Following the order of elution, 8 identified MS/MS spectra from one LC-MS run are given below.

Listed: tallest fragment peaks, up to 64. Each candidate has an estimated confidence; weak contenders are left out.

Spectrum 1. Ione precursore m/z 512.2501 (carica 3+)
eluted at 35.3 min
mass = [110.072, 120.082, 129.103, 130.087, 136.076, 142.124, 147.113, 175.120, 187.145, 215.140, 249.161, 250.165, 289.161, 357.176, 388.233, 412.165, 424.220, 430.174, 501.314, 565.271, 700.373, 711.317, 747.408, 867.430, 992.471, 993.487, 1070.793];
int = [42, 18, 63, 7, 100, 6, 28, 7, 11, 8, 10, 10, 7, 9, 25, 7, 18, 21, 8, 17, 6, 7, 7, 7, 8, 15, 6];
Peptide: IYEHYEYLGGYK
Conf.: high, 99%
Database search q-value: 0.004
Protein match: ADP-ribosylhydrolase ARH1 (adprh, Q54H71)
Organism: Dictyostelium discoideum
Peaks accounted for: 110.07 H immonium, 129.10 y1-H2O, 130.09 y1-NH3, 136.08 Y immonium, 147.11 y1, 249.16 a2, 412.17 internal YEH-H2O, 424.22 y4, 430.17 internal YEH, 565.27 y9++, 700.37 y6, 711.32 y11++, 992.47 y8

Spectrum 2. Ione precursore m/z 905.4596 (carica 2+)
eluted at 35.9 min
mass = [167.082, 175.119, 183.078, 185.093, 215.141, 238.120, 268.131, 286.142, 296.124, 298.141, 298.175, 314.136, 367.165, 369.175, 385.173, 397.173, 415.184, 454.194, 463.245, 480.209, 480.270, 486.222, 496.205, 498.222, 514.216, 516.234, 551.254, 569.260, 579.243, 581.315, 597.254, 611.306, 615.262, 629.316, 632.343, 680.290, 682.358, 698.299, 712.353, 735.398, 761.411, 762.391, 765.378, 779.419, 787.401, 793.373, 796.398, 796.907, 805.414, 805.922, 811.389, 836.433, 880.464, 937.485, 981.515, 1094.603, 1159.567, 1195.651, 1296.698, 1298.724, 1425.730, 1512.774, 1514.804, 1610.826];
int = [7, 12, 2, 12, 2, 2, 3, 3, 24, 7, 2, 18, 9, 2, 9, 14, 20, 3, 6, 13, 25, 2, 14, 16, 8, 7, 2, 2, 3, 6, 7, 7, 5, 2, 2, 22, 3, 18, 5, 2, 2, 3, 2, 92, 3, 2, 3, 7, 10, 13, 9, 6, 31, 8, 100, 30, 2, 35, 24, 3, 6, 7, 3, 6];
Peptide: (ac)-SAPSETTITTPTTPAHR
Conf.: high, 99%
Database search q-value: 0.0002
Protein match: RNA-binding region RNP-1 domain-containing protein (DDB_G0284167, Q54Q30)
Organism: Dictyostelium discoideum
Peaks accounted for: 167.08 internal PS-H2O, 175.12 y1, 183.08 b2-H2O, 185.09 internal PS, 215.14 internal TI, 296.12 internal PSE-H2O, 298.14 b3, 314.14 internal PSE, 367.17 b4-H2O, 385.17 b4, 415.18 internal PSET, 463.25 y4-NH3, 480.27 y4, 486.22 a5, 496.21 b5-H2O, 514.22 b5, 516.23 internal PSETT, 581.32 y5, 597.25 b6-H2O, 615.26 b6, 629.32 internal PSETTI, 682.36 y6, 698.30 b7-H2O, 761.41 y7-H2O, 762.39 y7-NH3, 779.42 y7, 796.91 y15-NH3++, 805.41 y15++, 805.92 y15++ isotope, 811.39 b8-H2O, 880.46 y8, 981.52 y9, 1094.60 y10, 1195.65 y11, 1296.70 y12, 1425.73 y13, 1512.77 y14

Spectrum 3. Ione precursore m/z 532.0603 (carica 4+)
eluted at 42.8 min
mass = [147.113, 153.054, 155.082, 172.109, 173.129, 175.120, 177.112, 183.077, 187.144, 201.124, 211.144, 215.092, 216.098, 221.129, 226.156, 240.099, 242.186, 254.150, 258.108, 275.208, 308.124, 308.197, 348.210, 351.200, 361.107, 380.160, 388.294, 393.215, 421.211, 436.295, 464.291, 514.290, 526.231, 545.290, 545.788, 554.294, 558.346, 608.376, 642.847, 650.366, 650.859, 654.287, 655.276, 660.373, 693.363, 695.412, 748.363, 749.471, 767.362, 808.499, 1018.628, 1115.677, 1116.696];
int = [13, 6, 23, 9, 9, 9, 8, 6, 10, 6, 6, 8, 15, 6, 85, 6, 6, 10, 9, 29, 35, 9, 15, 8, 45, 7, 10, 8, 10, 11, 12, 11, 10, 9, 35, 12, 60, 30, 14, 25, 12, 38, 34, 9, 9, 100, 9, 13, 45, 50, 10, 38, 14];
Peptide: QASQQELPKPPILSGYLKK
Conf.: fairly high, 90%
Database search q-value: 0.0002
Protein match: PH domain-containing protein DDB_G0275795 (DDB_G0275795, Q1ZXL0)
Organism: Dictyostelium discoideum
Peaks accounted for: 147.11 y1, 172.11 a2, 173.13 internal LS-CO, 183.08 b2-NH3, 201.12 internal LS, 211.14 internal LP, 216.10 internal SQ, 226.16 internal PK, 240.10 internal QE-H2O, 242.19 internal LK, 258.11 internal QE, 275.21 y2, 308.12 internal SGY, 308.20 internal PPI, 348.21 y6++, 388.29 y3, 421.21 internal LSGY, 436.30 internal LPKP, 526.23 b5-NH3, 545.29 b10-H2O++, 545.79 b10-NH3++, 554.29 b10++, 558.35 y10++, 608.38 y5, 650.37 b12-H2O++, 650.86 b12-NH3++, 654.29 b6-H2O, 655.28 b6-NH3, 660.37 b18+++, 695.41 y6, 767.36 b7-H2O, 808.50 y7, 1018.63 y9, 1115.68 y10

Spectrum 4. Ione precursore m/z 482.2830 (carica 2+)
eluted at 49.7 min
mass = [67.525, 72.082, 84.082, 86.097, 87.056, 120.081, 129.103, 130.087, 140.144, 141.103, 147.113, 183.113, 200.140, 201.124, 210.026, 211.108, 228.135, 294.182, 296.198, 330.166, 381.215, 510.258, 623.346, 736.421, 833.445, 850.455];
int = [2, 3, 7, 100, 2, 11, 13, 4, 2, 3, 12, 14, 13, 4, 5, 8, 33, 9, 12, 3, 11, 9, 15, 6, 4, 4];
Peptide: LNILESFK
Conf.: high, 99%
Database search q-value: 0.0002
Protein match: Protein disulfide-isomerase 1 (pdi1, Q86IA3)
Organism: Dictyostelium discoideum
Peaks accounted for: 84.08 K-NH3 immonium, 86.10 L/I immonium, 87.06 N immonium, 120.08 F immonium, 129.10 y1-H2O, 130.09 y1-NH3, 147.11 y1, 200.14 a2, 211.11 b2-NH3, 228.14 b2, 294.18 y2, 330.17 internal LES, 381.22 y3, 510.26 y4, 623.35 y5, 736.42 y6, 833.45 y7-NH3

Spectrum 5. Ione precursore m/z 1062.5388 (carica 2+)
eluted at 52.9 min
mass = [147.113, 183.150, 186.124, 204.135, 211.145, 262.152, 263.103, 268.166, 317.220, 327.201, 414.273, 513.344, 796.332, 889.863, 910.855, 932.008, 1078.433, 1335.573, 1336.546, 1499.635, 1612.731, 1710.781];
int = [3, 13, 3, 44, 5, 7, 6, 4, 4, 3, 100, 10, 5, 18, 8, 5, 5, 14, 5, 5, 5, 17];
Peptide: FDLSDQEQDKEYLVPIGK
Conf.: fairly high, 90%
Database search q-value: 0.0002
Protein match: Pyruvate dehydrogenase E1 component subunit beta, mitochondrial (pdhB, Q86HX0)
Organism: Dictyostelium discoideum
Peaks accounted for: 147.11 y1, 183.15 internal PI-CO, 186.12 y2-H2O, 204.14 y2, 211.15 internal PI, 263.10 b2, 268.17 internal PIG, 317.22 y3, 414.27 y4, 513.34 y5, 1078.43 b9, 1335.57 b11, 1710.78 b14

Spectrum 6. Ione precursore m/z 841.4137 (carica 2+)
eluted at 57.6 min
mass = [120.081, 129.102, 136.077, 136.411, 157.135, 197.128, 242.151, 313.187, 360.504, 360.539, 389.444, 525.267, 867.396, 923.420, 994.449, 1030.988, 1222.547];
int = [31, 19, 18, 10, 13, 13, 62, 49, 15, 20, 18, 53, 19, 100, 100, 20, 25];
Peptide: GAIAFDLAGPEDGFSSK
Conf.: fairly high, 90%
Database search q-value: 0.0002
Protein match: Probable adenosine deaminase (ada, Q54KF3)
Organism: Dictyostelium discoideum
Peaks accounted for: 120.08 F immonium, 129.10 y1-H2O, 242.15 b3, 313.19 b4, 525.27 y5, 923.42 y9, 994.45 y10, 1222.55 y12

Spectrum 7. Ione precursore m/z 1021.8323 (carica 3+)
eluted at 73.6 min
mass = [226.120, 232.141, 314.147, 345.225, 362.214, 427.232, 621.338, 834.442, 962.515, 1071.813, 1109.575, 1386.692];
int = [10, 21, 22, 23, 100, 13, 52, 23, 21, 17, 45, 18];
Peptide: GQQLVENKDFFENEEFFQNVFEIGR
Conf.: fairly high, 90%
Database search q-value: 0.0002
Protein match: UPF0652 protein (DDB_G0293552, Q54BM8)
Organism: Dictyostelium discoideum
Peaks accounted for: 232.14 y2, 314.15 b3, 345.23 y3, 427.23 b4, 621.34 y5, 834.44 y7, 962.52 y8, 1109.58 y9

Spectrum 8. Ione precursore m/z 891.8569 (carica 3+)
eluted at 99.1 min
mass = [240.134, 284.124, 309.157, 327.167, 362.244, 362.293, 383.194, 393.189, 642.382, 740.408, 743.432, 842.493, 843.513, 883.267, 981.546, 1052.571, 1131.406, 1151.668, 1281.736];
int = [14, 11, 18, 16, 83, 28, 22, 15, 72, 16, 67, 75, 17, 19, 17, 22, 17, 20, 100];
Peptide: LGPMDLLLAGAVAGIPAASLVTPADVIK
Conf.: fairly high, 90%
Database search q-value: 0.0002
Protein match: Calcium-binding mitochondrial carrier protein (mcfO, Q54RB9)
Organism: Dictyostelium discoideum
Peaks accounted for: 240.13 internal PAA, 284.12 internal PAD, 327.17 internal PAAS, 383.19 internal PADV, 642.38 y6, 740.41 b7, 743.43 y7, 842.49 y8, 981.55 b10, 1052.57 b11, 1151.67 b12, 1281.74 y13

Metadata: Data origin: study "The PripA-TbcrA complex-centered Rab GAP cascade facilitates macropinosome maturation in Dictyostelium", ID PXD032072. Origin (species): Dictyostelium discoideum. The study identifies the PripA-TbcrA complex acting as a Rab GAP cascade during macropinosome maturation in Dictyostelium. Proteins bound to PripA-GFP were pulled down with anti-GFP beads, separated by SDS-PAGE, and each lane was cut into three slices for LC-MS/MS. Protease for the digest: trypsin. The fragmentation method was HCD, and the measurements were made on Q Exactive.